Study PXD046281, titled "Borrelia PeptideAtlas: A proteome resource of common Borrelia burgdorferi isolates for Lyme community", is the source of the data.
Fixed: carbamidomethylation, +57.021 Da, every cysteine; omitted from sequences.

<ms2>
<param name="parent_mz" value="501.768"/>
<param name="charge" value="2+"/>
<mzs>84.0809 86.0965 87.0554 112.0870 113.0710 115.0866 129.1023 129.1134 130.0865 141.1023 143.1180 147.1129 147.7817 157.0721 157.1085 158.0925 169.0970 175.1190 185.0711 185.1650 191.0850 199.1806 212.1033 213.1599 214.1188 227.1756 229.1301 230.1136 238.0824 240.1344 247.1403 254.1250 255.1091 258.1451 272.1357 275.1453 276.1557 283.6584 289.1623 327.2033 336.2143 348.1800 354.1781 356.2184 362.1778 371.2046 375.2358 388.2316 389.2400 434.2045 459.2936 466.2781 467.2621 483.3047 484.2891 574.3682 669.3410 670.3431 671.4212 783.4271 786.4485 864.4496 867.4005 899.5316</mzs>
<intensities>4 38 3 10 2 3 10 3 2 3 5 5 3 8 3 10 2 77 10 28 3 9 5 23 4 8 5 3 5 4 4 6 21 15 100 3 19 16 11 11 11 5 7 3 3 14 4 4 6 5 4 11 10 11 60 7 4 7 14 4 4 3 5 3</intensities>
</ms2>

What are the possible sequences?
N[+0.9840]RVLNETR [very high]

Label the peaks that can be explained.
b2+ at 272.1357, y1+ at 175.1190, b4+ at 484.2891, immonium L/I at 86.0965, int. VL-CO at 185.1650, int. VL at 213.1599, b2-NH3+ at 255.1091, b3+ at 371.2046, b4-H2O+ at 466.2781, int. VLN at 327.2033, int. RVLN at 483.3047, b4-NH3+ at 467.2621, y1-NH3+ at 158.0925, immonium R-NH3 at 112.0870, b3-NH3+ at 354.1781, b2-H2O+ at 254.1250, y1-H2O+ at 157.1085, immonium N at 87.0554, immonium R at 129.1134